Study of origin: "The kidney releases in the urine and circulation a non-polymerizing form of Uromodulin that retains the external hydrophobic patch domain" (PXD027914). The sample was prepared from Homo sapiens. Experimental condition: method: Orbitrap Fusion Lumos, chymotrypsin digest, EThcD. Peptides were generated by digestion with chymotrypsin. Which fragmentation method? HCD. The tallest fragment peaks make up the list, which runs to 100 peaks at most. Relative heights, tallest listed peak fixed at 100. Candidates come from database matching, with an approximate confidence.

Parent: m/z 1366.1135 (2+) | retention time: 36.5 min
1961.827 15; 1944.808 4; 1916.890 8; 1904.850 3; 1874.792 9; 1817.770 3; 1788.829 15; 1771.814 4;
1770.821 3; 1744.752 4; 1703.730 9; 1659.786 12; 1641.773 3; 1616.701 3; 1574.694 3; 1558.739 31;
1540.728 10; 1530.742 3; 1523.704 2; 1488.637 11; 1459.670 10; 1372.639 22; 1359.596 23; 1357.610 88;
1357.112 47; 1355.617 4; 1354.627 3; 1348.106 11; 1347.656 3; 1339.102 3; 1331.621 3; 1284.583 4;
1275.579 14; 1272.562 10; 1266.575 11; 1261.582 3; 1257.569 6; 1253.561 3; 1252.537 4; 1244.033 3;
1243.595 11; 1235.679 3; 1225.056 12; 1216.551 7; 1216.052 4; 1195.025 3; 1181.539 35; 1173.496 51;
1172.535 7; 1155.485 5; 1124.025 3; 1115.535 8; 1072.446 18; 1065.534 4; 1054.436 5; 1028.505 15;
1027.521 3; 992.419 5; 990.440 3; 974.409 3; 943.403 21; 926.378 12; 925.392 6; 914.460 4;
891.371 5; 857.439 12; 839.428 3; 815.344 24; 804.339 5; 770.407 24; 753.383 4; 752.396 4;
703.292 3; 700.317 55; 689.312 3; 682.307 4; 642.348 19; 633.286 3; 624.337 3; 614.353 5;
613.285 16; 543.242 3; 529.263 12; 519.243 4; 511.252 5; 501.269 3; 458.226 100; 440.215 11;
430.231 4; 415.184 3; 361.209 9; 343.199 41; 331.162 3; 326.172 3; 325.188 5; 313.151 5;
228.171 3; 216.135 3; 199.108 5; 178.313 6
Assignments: y5 = 613.285, y6 = 700.317, y7 = 815.344, y8 = 943.403, y9 = 1072.446, y10 = 1173.496, y11 = 1272.562, y12 = 1359.596, y13 = 1488.637, y14 = 1616.701, y15 = 1703.730, y16 = 1817.770, y17 = 1874.792, y18 = 1961.827, y22++ = 1195.025, y23++ = 1252.537, b2 = 228.171, b3 = 343.199, b4 = 458.226, b5 = 529.263, b6 = 642.348, b7 = 770.407, b8 = 857.439, b9 = 914.460, b10 = 1028.505, b11 = 1115.535, b12 = 1243.595, b13 = 1372.639, b14 = 1459.670, b15 = 1558.739, b16 = 1659.786, b17 = 1788.829, b18 = 1916.890, b21++ = 1124.025, b22++ = 1181.539, b23++ = 1225.056, b24++ = 1275.579, y6-H2O = 682.307, y8-H2O = 925.392, y8-NH3 = 926.378, y9-H2O = 1054.436, y10-H2O = 1155.485, y18-NH3 = 1944.808, b3-H2O = 325.188, b3-NH3 = 326.172, b4-H2O = 440.215, b5-H2O = 511.252, b6-H2O = 624.337, b7-H2O = 752.396, b7-NH3 = 753.383, b8-H2O = 839.428, b13-H2O = 1354.627, b13-NH3 = 1355.617, b15-H2O = 1540.728, b16-H2O = 1641.773, b17-H2O = 1770.821, b17-NH3 = 1771.814, b22-H2O++ = 1172.535, b23-H2O++ = 1216.052, b23-NH3++ = 1216.551, b24-H2O++ = 1266.575, a4 = 430.231, a5 = 501.269, a6 = 614.353, a15 = 1530.742, precursor-H2O++ = 1357.112, precursor-NH3++ = 1357.610, internal SK = 216.135, internal DSK-H2O = 313.151, internal DSK = 331.162, internal DN[Deamidated]AL = 415.184
Proposed peptide: KVDN[Deamidated]ALQSGNSQESVTEQDSKDSTY, 0.99
Modified residues: deamidation on N4; Molecular formula: C110H175N31O50; Calculated mass: 2730.2104 Da; Precursor error: +0.7 ppm; Intensity explained: 90%; Backbone bonds with an ion: 23 of 24; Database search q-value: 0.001; Residues whose order the peaks leave open: K1-V2